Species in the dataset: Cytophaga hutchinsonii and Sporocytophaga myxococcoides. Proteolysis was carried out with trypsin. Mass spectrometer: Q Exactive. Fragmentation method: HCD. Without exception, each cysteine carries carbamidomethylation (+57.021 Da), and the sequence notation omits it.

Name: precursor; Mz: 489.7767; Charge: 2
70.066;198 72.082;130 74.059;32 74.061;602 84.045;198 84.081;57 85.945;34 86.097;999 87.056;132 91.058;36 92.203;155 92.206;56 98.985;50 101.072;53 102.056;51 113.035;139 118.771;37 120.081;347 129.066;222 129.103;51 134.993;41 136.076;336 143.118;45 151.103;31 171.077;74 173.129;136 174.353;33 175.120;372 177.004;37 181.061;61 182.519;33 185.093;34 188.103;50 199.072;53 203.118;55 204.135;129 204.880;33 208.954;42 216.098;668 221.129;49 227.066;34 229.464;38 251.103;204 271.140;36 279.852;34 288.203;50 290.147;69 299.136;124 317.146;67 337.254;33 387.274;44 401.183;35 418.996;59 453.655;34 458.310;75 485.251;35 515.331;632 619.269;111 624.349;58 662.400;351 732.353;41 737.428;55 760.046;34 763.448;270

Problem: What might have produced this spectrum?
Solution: TNTFGAVLR
Chance of being right: 99%
Other contenders: nothing close

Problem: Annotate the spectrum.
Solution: 72.082 = immonium V, 74.061 = a1, 86.097 = immonium L/I, 87.056 = immonium N, 101.072 = GA-28 internal, 120.081 = immonium F, 129.066 = GA internal, 175.120 = y1, 188.103 = a2, 199.072 = b2-17, 216.098 = b2, 288.203 = y2, 299.136 = b3-18, 317.146 = b3, 387.274 = y3, 458.310 = y4, 515.331 = y5, 662.400 = y6, 763.448 = y7

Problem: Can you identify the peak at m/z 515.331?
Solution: The signal at m/z 515.331 corresponds to y5, namely the last 5 residues (GAVLR), charge 1+.